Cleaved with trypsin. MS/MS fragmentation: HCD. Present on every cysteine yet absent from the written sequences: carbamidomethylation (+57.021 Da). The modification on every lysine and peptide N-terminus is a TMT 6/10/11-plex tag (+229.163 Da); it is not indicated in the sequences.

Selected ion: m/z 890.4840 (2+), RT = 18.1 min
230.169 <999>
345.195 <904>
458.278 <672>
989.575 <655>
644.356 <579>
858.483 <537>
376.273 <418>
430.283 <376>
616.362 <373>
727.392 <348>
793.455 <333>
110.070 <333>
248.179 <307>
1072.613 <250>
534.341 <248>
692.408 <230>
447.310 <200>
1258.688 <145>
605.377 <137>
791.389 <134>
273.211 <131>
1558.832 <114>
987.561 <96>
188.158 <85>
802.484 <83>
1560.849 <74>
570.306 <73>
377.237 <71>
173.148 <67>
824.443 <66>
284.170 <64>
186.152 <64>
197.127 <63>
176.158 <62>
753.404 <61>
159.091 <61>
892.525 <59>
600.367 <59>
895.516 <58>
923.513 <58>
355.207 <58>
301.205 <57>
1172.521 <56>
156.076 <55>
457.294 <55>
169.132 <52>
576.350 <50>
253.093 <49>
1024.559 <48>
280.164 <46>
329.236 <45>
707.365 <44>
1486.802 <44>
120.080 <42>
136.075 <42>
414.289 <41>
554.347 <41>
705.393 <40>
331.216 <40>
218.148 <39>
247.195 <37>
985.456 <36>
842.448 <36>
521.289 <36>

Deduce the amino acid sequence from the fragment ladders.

Neutral precursor mass: 1778.953 Da, from m/z 890.4840 at charge 2+.

y series, C-terminal residue first, counted from water plus a proton (19.018):
y1 376.273: +357.255 = K(+229.16)
y2 447.310: +71.037 = A
y3 534.341: +87.031 = S
y4 605.377: +71.036 = A
y5 692.408: +87.031 = S
y6 793.455: +101.047 = T
y7 892.525: +99.070 = V
y8 989.575: +97.050 = P
Last y -> MH+ (whole peptide): 790.39 = an unresolved gap

With a proton (1.007) as the starting point, the b ladder from the N-terminus reads:
b1 345.195: +344.188 = D with the terminal +229.16
b2 458.278: +113.083 = L/I
b3 644.356: +186.078 = W
b4 791.389: +147.033 = M(+15.99)

Matched to DIWM[Oxidation]PVTSASAK, 1778.964 Da calc. The steps do not tell L from I, so the letters chosen there are not shown by the ladders.

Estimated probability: 99%
Marked peaks:
cleaved tag 230.169
b1 345.195
b2 458.278
y8 989.575
b3 644.356
precursor-CH4SO 2+ 858.483
y1 376.273
a2 430.283
a3 616.362
b4-CH4SO 727.392
y6 793.455
y9-CH4SO 1072.613
y3 534.341
y5 692.408
y2 447.310
y10-CH4SO 1258.688
y4 605.377
b4 791.389
b5-CH4SO 824.443
internal PV 197.127
imm(W) 159.091
y7 892.525
b6-CH4SO 923.513
internal PV-CO 169.132
b7-CH4SO 1024.559